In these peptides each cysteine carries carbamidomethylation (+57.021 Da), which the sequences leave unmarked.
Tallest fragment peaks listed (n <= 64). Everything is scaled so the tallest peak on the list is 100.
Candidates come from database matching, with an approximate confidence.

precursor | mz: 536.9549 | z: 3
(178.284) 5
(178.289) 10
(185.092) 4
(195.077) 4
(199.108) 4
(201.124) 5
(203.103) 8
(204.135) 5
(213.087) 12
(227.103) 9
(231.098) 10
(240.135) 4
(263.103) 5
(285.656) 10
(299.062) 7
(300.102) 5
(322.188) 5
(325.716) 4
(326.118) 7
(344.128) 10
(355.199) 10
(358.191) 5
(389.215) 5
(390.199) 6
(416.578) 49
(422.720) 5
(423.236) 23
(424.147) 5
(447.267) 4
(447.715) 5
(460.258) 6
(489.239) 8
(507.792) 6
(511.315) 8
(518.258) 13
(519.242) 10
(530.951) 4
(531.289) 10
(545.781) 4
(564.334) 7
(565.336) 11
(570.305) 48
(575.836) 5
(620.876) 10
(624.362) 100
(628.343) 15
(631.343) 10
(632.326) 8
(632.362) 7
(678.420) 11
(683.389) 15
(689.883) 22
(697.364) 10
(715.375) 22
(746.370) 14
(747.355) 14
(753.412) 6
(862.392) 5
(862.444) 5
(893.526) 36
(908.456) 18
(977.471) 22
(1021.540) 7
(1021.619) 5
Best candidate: ETMPEKPLLFTFR
Est. probability: 99%
Mods: none; Formula: C75H117N17O20S; Calculated monoisotopic mass: 1607.8382 Da; Mass error: +2.9 ppm; Share of listed intensity explained: 60%; Bond coverage: 9 of 12; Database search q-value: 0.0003; Order not fixed by the main ion series: E1-T2, P7-L8, F12-R13
Fragment matches:
199.108,internal PE-CO
203.103,a2
213.087,b2-H2O
227.103,internal PE
231.098,b2
285.656,y4^2
322.188,y2
344.128,b3-H2O
355.199,internal PEK
416.578,y10^3
423.236,y3
447.267,y7^2
460.258,y11^3
511.315,y8^2
530.951,precursor-H2O^3
565.336,internal PEKPL
570.305,y4
575.836,y9^2
624.362,y10^2
678.420,internal PEKPLL
683.389,y5
689.883,y11^2
893.526,y7
908.456,b8-H2O
1021.540,b9-H2O
1021.619,y8

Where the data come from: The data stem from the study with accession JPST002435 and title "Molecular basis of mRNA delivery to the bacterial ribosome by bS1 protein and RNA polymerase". Sampled organism(s): Escherichia coli. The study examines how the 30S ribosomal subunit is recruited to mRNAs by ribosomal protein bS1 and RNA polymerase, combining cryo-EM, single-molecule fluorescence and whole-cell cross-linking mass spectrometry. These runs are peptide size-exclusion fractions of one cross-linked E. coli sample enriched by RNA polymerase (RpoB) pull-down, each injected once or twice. Sample details: fraction: peptide SEC fraction 10. The protease used was trypsin. How were the spectra acquired? On Orbitrap Fusion Lumos, using HCD.